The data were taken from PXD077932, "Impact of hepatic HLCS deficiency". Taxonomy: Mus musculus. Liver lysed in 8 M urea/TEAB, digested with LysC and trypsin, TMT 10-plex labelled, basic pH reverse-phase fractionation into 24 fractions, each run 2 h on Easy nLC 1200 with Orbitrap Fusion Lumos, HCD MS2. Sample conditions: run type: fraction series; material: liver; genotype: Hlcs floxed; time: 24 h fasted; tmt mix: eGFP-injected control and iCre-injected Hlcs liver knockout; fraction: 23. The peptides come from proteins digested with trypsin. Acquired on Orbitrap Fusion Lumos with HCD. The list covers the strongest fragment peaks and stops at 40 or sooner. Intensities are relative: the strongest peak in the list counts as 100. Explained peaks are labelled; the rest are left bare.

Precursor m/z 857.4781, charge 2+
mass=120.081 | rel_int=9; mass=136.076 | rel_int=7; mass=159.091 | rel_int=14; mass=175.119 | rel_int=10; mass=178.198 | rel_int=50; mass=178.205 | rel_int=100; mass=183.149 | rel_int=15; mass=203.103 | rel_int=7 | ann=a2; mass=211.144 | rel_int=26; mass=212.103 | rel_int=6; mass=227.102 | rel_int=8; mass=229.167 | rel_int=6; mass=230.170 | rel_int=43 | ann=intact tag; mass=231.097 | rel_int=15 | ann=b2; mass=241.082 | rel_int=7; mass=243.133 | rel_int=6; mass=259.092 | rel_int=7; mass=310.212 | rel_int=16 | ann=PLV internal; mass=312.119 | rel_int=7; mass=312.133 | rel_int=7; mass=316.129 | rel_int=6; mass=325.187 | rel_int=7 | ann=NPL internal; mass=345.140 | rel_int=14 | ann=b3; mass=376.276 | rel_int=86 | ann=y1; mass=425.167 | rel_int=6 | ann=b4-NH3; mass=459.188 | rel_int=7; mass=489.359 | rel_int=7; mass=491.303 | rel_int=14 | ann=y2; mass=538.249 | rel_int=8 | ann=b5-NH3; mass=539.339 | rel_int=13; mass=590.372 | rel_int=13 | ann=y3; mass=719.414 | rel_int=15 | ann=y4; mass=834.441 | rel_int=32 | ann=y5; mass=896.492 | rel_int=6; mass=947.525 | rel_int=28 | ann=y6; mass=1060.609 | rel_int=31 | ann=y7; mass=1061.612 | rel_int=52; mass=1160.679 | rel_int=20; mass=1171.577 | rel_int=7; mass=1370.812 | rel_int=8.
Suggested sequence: TENPLVLIDEVDK(+229.16) (99%)
Monoisotopic mass: 1712.9399 Da | Cleavages seen: 9 of 12 | Protein match: Lon protease homolog, mitochondrial (Lonp1, Q8CGK3) | Protein positions: 571-583 | Residues the ladder does not order: T1-E2, P4-V6